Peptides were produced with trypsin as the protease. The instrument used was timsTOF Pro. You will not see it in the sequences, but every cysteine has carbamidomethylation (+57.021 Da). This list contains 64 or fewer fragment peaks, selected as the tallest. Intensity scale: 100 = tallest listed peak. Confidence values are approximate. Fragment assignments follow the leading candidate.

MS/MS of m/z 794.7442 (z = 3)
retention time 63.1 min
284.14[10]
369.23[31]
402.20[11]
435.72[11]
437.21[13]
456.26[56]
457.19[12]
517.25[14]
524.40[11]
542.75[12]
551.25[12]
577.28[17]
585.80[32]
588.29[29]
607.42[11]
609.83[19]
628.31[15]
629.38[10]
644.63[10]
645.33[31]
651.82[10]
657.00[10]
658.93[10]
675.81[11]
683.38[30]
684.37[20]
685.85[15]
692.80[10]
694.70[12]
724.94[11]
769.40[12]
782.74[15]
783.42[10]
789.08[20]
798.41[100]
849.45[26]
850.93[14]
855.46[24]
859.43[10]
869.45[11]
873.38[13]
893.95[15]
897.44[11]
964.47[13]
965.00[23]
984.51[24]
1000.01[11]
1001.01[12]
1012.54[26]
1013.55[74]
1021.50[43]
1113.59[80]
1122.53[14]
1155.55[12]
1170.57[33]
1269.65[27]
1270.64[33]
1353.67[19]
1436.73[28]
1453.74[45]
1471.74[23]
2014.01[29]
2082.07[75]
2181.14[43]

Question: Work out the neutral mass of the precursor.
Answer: 2381.211 Da, where the mass equals 3 times (m/z − 1.00728).

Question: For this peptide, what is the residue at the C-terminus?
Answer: Arginine, symbol R.

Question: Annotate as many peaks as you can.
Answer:
369.23 → y(3) +PPR
456.26 → y(4) +S
683.38 → y(6) +NI
798.41 → y(7) +D
1012.54 → y(9) +TL
1113.59 → y(10) +T
869.45 → y(16)^2
2082.07 → y(19) +TSR
694.70 → y(19)^3
2181.14 → y(20) +V
402.20 → b(4)
645.33 → b(6) +SR
855.46 → b(8) +PL
984.51 → b(9) +E
1170.57 → b(11) +GE
585.80 → b(11)^2
1269.65 → b(12) +V
685.85 → b(13)^2 +T
1471.74 → b(14) +T
2014.01 → b(19)
628.31 → b(6)-NH3
577.28 → b(11)-NH3^2
1353.67 → b(13)-NH3
1453.74 → b(14)-H2O
789.08 → precursor-NH3^3

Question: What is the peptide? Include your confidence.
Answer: NSVTSRPLEGEVTTLDNISPPR - high